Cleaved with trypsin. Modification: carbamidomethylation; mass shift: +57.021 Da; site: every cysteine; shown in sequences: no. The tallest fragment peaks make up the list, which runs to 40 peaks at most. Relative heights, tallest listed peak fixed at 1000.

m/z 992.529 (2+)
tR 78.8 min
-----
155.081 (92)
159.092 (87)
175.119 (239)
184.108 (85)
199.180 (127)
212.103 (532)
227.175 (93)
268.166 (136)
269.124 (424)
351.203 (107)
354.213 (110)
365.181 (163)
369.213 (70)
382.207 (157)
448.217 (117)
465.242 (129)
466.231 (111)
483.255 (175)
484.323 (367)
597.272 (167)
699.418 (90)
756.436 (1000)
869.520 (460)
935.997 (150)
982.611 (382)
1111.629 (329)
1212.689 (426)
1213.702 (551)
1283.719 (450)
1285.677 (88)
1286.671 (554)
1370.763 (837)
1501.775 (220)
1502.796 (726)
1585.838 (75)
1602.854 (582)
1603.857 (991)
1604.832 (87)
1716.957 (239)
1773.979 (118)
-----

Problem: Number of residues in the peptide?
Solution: Residues: 19.

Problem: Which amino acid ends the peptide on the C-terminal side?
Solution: R (arginine).

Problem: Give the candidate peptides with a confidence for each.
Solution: NPGLTMSATELIGNTPLVR
Certainty: 99%
Also possible: none in contention

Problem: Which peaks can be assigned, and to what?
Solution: int PG (155.08), y1 (175.12), a2 (184.11), int LI-CO (199.18), b2 (212.10), int LI (227.18), int PGL (268.17), b3 (269.12), a4 (354.21), b4-NH3 (365.18), int PGLT (369.21), b4 (382.21), b5-H2O (465.24), b5-NH3 (466.23), b5 (483.26), y4 (484.32), b6-NH3 (597.27), y6 (699.42), y7 (756.44), y8 (869.52), y9 (982.61), y11 (1212.69), y11 iso1 (1213.70), y12 (1283.72), y13 (1370.76), y15-NH3 (1585.84), y15 (1602.85), y15 iso1 (1603.86)

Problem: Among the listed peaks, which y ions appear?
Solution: y1, y4, y6, y7, y8, y9, y11, y12, y13 and y15.